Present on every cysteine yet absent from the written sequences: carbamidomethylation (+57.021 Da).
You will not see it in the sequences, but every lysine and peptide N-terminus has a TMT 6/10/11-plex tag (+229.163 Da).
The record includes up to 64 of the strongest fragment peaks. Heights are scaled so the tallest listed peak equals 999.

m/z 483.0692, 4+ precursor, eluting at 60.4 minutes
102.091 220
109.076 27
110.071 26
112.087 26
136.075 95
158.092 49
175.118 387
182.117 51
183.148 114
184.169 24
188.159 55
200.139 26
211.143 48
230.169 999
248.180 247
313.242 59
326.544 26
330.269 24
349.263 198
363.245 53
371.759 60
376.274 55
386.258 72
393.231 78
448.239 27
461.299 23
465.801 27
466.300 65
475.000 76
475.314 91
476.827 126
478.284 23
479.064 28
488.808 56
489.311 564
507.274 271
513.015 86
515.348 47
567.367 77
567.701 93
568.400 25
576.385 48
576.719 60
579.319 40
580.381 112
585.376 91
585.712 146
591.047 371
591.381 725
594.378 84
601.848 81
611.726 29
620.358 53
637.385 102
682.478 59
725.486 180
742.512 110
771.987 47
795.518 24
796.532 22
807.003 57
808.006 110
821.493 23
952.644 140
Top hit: YNLKPIPLKR - confident, 99%
Modifications: only the fixed ones; Formula: C83[13C]12H160N19[15N]3O19; Calculated monoisotopic mass: 1928.2544 Da; Precursor mass error: -3.5 ppm; Intensity explained: 48%; Backbone bonds with an ion: 6 of 9; Species: Mus musculus; Observed mass: 1928.248 Da
Peaks accounted for: 112.087: imm R-NH3, 136.075: imm Y, 158.092: y1-NH3+, 175.118: y1+, 230.169: cleaved tag, 363.245: y4-NH3++, 371.759: y4++, 393.231: b1+, 475.000: y8+++, 476.827: y6++, 489.311: b4++, 507.274: b2+, 513.015: y9+++, 515.348: y2-NH3+, 568.400: LKP internal, 585.376: b6-H2O++, 594.378: b6++, 620.358: b3+, 725.486: y4-NH3+, 742.512: y4+, 952.644: y6+

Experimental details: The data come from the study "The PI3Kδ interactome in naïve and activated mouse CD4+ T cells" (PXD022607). This one is from Mus musculus. Experimental condition: material: CD4+ T cell blasts; extract: streptavidin affinity purification; mixed: p110δ-AviTag vs control pull-down, unstimulated vs TCR-stimulated. Digested with trypsin. The mass spectrometer used was Q Exactive Plus, with HCD as the fragmentation method.